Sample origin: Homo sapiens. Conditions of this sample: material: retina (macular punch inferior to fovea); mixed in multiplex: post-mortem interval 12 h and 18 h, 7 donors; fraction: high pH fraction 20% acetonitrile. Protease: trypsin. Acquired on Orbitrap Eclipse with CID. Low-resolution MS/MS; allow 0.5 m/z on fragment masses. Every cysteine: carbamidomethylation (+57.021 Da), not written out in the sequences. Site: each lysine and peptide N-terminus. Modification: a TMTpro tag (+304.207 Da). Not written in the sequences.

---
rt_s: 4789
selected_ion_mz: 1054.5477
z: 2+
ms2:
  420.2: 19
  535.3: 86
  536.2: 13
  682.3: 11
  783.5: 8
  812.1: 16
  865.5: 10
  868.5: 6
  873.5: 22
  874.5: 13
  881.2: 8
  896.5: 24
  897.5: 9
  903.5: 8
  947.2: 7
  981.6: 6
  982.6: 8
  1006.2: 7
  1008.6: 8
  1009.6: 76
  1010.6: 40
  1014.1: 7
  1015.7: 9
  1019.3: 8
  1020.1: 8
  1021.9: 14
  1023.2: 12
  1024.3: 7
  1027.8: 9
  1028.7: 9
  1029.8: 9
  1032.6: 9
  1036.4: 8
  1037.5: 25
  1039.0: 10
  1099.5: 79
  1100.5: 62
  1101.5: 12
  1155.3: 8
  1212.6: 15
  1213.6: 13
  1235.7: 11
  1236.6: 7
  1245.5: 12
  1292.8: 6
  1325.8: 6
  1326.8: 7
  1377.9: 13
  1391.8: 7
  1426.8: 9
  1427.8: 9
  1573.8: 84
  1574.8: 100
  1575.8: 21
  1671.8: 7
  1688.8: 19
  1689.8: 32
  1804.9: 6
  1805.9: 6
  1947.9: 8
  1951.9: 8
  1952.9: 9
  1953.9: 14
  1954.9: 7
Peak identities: 1574.8 (y14 13C), 535.3 (b2), 1573.8 (y14), 1099.5 (y10), 1009.6 (b6), 1100.5 (y10 13C), 1010.6 (b6 13C), 896.5 (b5), 873.5 (y8), 1688.8 (y15), 420.2 (b1), 1212.6 (y11), 874.5 (y8 13C), 536.2 (b2 13C), 1213.6 (y11 13C), 682.3 (b3), 1235.7 (b8), 1427.8 (y13 13C), 1426.8 (y13), 897.5 (b5 13C), 783.5 (b4), 1391.8 (b10), 1236.6 (b8 13C), 1671.8 (y15-NH3), 1325.8 (y12), 1292.8 (b9), 868.5 (a5), 1804.9 (b14), 1805.9 (b14 13C), 981.6 (a6)
Candidate: DN[Deamidated]FTLIPEGVNGIEER 99%
Monoisotopic mass: 2107.0758 Da; Error: +2.4 ppm; Bonds covered: 10 of 15; Protein match: Dihydropyrimidinase-related protein 1 (CRMP1, Q14194); Position in protein: 346-361; Neutral mass: 2107.081 Da